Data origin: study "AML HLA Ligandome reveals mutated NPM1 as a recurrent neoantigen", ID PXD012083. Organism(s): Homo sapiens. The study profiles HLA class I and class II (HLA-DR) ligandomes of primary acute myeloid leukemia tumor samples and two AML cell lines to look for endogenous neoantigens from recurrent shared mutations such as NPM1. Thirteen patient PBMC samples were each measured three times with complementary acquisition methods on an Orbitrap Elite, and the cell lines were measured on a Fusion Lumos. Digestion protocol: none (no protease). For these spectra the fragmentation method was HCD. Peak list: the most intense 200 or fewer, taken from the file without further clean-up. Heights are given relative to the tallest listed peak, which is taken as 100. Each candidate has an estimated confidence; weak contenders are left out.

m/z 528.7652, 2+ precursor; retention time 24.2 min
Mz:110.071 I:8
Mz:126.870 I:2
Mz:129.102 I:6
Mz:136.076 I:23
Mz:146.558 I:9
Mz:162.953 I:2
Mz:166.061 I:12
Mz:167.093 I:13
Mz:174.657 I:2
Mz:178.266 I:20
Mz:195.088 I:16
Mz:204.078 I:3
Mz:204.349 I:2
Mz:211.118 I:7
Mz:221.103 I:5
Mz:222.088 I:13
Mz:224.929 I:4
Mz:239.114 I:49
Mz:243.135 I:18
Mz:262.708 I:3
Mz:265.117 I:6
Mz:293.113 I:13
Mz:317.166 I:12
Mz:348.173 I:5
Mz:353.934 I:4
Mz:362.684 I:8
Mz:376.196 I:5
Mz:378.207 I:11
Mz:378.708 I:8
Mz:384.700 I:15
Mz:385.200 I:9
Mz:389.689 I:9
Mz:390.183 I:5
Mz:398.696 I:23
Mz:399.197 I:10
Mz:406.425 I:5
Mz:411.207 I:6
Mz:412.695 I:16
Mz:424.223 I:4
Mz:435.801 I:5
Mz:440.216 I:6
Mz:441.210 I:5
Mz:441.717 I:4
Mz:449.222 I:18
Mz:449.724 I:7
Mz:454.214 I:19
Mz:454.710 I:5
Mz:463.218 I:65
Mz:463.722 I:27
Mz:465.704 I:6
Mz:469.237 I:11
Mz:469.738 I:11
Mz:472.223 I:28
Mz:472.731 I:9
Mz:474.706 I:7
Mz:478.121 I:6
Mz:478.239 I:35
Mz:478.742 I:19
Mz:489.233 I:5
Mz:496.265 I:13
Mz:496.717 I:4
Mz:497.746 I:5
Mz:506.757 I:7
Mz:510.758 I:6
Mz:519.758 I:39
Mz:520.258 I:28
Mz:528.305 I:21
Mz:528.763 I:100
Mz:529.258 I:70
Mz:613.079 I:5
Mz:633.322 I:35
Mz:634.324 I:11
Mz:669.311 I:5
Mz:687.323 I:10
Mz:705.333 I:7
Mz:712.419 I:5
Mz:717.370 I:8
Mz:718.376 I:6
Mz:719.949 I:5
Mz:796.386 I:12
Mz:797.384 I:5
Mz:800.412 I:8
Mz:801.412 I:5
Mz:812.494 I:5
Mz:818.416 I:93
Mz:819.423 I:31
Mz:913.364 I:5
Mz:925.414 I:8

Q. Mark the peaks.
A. 717.370 [y5], 818.416 [y6 +T], 478.239 [y7++ +H], 239.114 [b2 +TH], 496.265 [b4 +TR], 633.322 [b5 +H], 317.166 [b5++], 796.386 [b6 +Y], 398.696 [b6++], 463.218 [b7++ +E], 243.135 [y2-H2O], 800.412 [y6-H2O], 469.237 [y7-H2O++], 221.103 [b2-H2O], 389.689 [b6-H2O++], 390.183 [b6-NH3++], 454.214 [b7-H2O++], 211.118 [a2], 519.758 [p-H2O++], 528.763 [p++], 265.117 [internal YE-CO], 293.113 [internal YE], 110.071 [imm(H)], 136.076 [imm(Y)], 399.197 [b6++ M+1], 463.722 [b7++ M+1], 469.738 [y7-H2O++ M+1], 478.742 [y7++ M+1], 520.258 [p-H2O++ M+1], 634.324 [b5 M+1], 718.376 [y5 M+1], 797.384 [b6 M+1], 801.412 [y6-H2O M+1], 819.423 [y6 M+1]

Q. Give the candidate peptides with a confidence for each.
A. THTRHYEL
Probability correct: 99%
Competing matches: -

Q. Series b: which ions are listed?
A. b2, b4, b5, b6 and b7.

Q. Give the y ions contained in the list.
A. y5, y6 and y7.